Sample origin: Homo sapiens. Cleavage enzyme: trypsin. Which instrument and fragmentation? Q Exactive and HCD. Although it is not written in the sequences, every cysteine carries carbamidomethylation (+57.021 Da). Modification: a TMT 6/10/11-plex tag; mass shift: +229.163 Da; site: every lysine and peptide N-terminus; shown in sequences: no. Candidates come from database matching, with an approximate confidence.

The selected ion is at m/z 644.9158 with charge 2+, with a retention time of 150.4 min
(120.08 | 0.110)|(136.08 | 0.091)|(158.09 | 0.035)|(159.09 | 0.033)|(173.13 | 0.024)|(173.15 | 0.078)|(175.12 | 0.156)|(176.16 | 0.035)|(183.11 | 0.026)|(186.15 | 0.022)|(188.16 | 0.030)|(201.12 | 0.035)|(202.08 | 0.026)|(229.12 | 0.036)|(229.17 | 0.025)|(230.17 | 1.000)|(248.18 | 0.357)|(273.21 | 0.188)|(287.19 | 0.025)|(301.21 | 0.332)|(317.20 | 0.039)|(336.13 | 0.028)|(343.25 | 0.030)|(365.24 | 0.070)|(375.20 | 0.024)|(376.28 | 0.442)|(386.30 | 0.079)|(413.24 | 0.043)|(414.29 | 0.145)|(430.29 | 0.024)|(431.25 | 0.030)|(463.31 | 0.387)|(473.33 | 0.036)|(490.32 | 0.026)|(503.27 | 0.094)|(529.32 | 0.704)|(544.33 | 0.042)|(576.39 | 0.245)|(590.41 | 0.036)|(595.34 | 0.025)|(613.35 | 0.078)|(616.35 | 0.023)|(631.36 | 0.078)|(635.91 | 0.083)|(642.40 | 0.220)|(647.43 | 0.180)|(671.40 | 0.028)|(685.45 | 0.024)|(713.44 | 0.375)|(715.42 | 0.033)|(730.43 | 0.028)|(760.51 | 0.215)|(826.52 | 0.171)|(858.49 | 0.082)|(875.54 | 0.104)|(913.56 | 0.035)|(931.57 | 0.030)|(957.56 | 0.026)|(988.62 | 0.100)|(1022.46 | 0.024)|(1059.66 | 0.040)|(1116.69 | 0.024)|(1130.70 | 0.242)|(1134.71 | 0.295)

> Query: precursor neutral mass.
Using (m/z − 1.00728) × 2, the mass is 1287.817 Da.

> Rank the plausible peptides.
ALDLAISK
Estimated confidence: secure
Other candidates: none in contention

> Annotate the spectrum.
376.28 is y1, 463.31 is y2, 576.39 is y3, 647.43 is y4, 760.51 is y5, 875.54 is y6, 988.62 is y7, 301.21 is b1, 414.29 is b2, 529.32 is b3, 642.40 is b4, 713.44 is b5, 826.52 is b6, 913.56 is b7, 273.21 is a1, 386.30 is a2, 685.45 is a5, 635.91 is p-H2O++, 173.13 is internal-IS-CO, 183.11 is internal-IS-H2O, 201.12 is internal-IS, 229.12 is internal-LD, 413.24 is internal-LDLA, 230.17 is cleaved tag

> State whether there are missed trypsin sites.
Missed cleavages: none.

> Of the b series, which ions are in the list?
b1, b2, b3, b4, b5, b6 and b7.

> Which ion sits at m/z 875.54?
The ion observed at m/z 875.54 is y6. It represents the last 6 residues (DLAISK), charge 1+.